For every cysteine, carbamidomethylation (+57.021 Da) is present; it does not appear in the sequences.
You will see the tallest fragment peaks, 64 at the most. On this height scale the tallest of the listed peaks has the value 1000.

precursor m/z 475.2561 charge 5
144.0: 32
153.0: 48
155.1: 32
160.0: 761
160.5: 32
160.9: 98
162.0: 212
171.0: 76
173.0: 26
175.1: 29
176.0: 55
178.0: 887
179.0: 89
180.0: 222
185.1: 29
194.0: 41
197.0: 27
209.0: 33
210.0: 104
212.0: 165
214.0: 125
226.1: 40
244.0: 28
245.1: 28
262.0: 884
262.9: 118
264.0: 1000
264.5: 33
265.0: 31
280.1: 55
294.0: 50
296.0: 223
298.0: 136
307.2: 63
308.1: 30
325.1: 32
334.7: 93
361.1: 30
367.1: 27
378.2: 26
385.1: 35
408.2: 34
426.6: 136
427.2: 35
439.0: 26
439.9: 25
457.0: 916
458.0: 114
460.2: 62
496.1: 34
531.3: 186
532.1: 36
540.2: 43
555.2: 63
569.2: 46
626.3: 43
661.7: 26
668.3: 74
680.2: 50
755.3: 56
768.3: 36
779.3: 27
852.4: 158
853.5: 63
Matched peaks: 175.1 [y1]; 262.0 [y2]; 361.1 [y3]; 460.2 [y4]; 531.3 [y5]; 668.3 [y6]; 334.7 [y6²⁺]; 755.3 [y7]; 852.4 [y8]; 426.6 [y8²⁺]; 226.1 [b2]; 325.1 [b3]; 214.0 [b4²⁺]; 555.2 [b5]; 661.7 [b12²⁺]; 209.0 [b2-NH3]; 307.2 [b3-H2O]; 408.2 [b4-H2O]; 532.1 [y5+i]; 853.5 [y8+i]
Best hit: KPVTEAQSCHLAVVPSHAVVSR [0.99]
Modifications: only the fixed ones
Elemental formula: C102H170N32O31S
Intensity explained: 27%
Cleavages seen: 13 of 21
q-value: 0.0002
Measured neutral mass: 2371.244 Da

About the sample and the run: For digestion, trypsin was used. Dissociation method: HCD. The fragment scans are low resolution (about ±0.5 m/z).